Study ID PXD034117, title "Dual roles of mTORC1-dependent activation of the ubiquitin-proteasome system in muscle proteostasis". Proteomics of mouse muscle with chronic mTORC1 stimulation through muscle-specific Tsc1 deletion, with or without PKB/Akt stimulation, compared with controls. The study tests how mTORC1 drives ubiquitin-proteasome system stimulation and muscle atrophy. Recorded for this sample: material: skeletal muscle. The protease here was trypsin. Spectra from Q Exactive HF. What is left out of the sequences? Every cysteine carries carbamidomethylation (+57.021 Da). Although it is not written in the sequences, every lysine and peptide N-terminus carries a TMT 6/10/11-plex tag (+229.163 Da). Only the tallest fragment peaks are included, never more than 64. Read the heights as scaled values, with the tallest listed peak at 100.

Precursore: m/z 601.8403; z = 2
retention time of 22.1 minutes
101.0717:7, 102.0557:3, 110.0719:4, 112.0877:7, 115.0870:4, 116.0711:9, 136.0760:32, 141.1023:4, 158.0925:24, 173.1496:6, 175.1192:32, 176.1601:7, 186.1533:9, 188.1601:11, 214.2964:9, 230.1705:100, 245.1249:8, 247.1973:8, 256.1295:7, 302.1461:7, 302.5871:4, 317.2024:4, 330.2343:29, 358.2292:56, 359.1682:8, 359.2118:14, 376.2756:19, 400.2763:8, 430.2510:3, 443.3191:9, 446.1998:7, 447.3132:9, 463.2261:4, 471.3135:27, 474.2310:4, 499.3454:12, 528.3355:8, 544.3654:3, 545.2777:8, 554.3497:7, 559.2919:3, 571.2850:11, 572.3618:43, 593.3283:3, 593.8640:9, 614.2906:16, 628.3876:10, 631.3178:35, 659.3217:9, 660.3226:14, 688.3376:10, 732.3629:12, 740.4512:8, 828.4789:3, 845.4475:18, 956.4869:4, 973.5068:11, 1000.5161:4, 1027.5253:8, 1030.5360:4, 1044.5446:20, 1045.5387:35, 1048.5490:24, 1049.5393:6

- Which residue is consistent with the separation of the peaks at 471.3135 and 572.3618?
  Peak-to-peak difference 101.0483; matches threonine (T), residue mass 101.0477.

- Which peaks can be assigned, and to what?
  101.0717 -> immonium Q | 112.0877 -> immonium R-NH3 | 158.0925 -> y_1-NH3 | 175.1192 -> y_1 | 230.1705 -> cleaved tag | 245.1249 -> y_2-NH3 | 256.1295 -> int PAS | 302.1461 -> y_3-NH3 | 330.2343 -> a_1 | 358.2292 -> b_1 | 359.1682 -> y_4-NH3 | 443.3191 -> a_2 | 446.1998 -> y_5-NH3 | 463.2261 -> y_5 | 471.3135 -> b_2 | 544.3654 -> a_3 | 554.3497 -> b_3-H2O | 572.3618 -> b_3 | 593.3283 -> prec-NH3++ | 614.2906 -> y_7-NH3 | 631.3178 -> y_7 | 732.3629 -> y_8 | 740.4512 -> b_5 | 845.4475 -> y_9

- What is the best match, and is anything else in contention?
  QLTPASGGSR [very strong]

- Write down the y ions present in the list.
  y1, y5, y7, y8 and y9.

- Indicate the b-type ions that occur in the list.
  b1, b2, b3 and b5.

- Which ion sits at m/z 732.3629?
  m/z 732.3629 represents y_8, namely the last 8 residues (TPASGGSR), charge 1+.

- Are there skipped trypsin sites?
  There are none.